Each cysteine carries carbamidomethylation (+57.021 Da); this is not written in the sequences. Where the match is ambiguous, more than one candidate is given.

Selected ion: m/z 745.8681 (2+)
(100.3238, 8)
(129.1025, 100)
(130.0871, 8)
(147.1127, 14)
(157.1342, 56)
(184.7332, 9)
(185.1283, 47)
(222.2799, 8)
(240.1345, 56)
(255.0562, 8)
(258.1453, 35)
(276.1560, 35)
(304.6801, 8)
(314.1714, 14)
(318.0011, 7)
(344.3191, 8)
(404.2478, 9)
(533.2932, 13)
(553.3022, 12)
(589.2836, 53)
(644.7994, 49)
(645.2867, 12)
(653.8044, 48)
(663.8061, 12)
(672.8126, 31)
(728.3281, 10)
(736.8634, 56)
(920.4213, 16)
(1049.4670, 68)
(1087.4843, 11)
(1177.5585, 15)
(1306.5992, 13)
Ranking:
- ALEKEEEEEKQ[Deamidated]K (99%)
Mods: deamidation on Q11; Molecular formula: C62H103N15O27; Monoisotopic mass: 1489.7148 Da; Precursor error: +4.6 ppm; Backbone bonds with an ion: 8 of 11; Residues the ladder does not order: A1-L2
Explained peaks:
m/z 129.1025: y1-H2O
m/z 130.0871: y1-NH3
m/z 147.1127: y1
m/z 157.1342: a2
m/z 185.1283: b2
m/z 258.1453: y2-H2O
m/z 276.1560: y2
m/z 314.1714: b3
m/z 404.2478: y3
m/z 533.2932: y4
m/z 553.3022: b5-H2O
m/z 589.2836: y9++
m/z 644.7994: y10-H2O++
m/z 645.2867: y10-NH3++
m/z 653.8044: y10++
m/z 663.8061: b11-H2O++
m/z 672.8126: b11++
m/z 736.8634: precursor-H2O++
m/z 920.4213: y7
m/z 1049.4670: y8
m/z 1087.4843: b9
m/z 1177.5585: y9
m/z 1306.5992: y10

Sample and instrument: Sample organism: Homo sapiens. Recorded for this sample: material: formalin-fixed paraffin-embedded tumor tissue; clinical group: diffuse large B-cell lymphoma; mixed: patient tumor and super-SILAC cell line standard; extract: tryptic peptides, strong anion exchange fractionation. Proteolysis was carried out with trypsin. MS2 fragmentation method: HCD.